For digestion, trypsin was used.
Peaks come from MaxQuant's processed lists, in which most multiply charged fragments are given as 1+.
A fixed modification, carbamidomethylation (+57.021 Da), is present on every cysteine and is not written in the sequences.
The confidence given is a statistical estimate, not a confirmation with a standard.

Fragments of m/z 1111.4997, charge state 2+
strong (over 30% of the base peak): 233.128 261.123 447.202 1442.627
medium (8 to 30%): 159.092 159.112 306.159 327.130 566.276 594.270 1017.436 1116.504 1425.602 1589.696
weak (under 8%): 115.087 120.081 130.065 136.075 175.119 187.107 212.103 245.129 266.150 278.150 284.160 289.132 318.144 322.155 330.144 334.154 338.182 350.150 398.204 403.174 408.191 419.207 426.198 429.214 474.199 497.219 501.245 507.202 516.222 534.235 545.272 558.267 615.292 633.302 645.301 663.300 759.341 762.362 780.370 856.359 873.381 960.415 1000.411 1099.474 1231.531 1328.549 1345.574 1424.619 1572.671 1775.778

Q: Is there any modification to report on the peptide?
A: No, there is none to report.

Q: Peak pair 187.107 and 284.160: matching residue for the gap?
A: A residue mass of 97.053, that of proline (P), matches the observed gap of 97.053.

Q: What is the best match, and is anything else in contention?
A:
#1 SVPYWFPNDVGSNNSGYYR [secure]

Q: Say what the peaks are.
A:
m/z 175.119: y1
m/z 338.182: y2
m/z 501.245: y3
m/z 558.267: y4
m/z 645.301: y5
m/z 759.341: y6
m/z 873.381: y7
m/z 960.415: y8
m/z 1017.436: y9
m/z 1116.504: y10
m/z 1231.531: y11
m/z 1345.574: y12
m/z 1442.627: y13
m/z 1589.696: y14
m/z 1775.778: y15
m/z 187.107: b2
m/z 284.160: b3
m/z 633.302: b5
m/z 780.370: b6
m/z 856.359: y7-NH3
m/z 1000.411: y9-NH3
m/z 1099.474: y10-NH3
m/z 1328.549: y12-NH3
m/z 1424.619: y13-H2O
m/z 1425.602: y13-NH3
m/z 1572.671: y14-NH3
m/z 266.150: b3-H2O
m/z 429.214: b4-H2O
m/z 615.292: b5-H2O
m/z 762.362: b6-H2O
m/z 159.112: a2
m/z 212.103: internal-PN
m/z 233.128: internal-PY-CO
m/z 245.129: internal-FP
m/z 261.123: internal-PY
m/z 306.159: internal-WF-CO
m/z 322.155: internal-YW-CO
m/z 327.130: internal-PND
m/z 334.154: internal-WF
m/z 350.150: internal-YW
m/z 426.198: internal-PNDV
m/z 447.202: internal-PYW
m/z 474.199: internal-FPND
m/z 497.219: internal-YWF
m/z 594.270: internal-PYWF
m/z 120.081: immonium F
m/z 136.075: immonium Y
m/z 159.092: immonium W

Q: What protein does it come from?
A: Ubiquitin carboxyl-terminal hydrolase (LOC118265897, A0A2H1WNJ8, Spodoptera frugiperda), residues 391 to 409.

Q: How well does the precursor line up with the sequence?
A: Error in ppm: -0.7 (calculated m/z 1111.5005).

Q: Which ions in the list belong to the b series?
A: b2, b3, b5 and b6.